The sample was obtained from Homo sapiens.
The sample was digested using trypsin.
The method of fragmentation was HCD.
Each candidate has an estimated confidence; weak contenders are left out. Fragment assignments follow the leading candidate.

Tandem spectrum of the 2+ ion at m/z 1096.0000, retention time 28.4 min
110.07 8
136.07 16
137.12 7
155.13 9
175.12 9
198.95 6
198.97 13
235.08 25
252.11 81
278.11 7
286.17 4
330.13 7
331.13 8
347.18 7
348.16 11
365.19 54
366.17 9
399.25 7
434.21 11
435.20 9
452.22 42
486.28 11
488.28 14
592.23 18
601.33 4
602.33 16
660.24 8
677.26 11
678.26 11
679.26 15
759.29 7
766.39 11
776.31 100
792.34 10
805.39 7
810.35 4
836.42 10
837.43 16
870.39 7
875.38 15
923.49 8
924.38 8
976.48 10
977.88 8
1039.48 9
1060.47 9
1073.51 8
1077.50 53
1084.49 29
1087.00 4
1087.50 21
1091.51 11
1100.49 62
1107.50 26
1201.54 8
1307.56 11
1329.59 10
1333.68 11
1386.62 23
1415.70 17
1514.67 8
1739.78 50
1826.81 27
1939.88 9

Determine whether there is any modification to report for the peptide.
Yes, it bears carbamidomethylation on C18 and carbamidomethylation on C19.

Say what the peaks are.
y1 +R = 175.12, y4 +PC(+57.02)C(+57.02) = 592.23, y5 +S = 679.26, y6 +P = 776.31, y7 +V = 875.38, y9 +PQ = 1100.49, y10 +T = 1201.54, y12 +GA = 1329.59, y13 +G = 1386.62, y14 +Q = 1514.67, y16 +PQ = 1739.78, y16++ = 870.39, y17 +S = 1826.81, y18 +L = 1939.88, b2 +NH = 252.11, b3 +L = 365.19, b4 +S = 452.22, b7 +PQQ = 805.39, b11 = 1091.51, b14 +PQV = 1415.70, y6-NH3 = 759.29, b2-NH3 = 235.08, b3-H2O = 347.18, b3-NH3 = 348.16, b4-H2O = 434.21, b4-NH3 = 435.20, b11-H2O = 1073.51, p-H2O++ = 1087.00, p-NH3++ = 1087.50, H immonium = 110.07

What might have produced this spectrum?
1) NHLSPQQGGATPQVPSPC(+57.02)C(+57.02)R, good

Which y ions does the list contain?
y1, y4, y5, y6, y7, y9, y10, y12, y13, y14, y16, y17 and y18.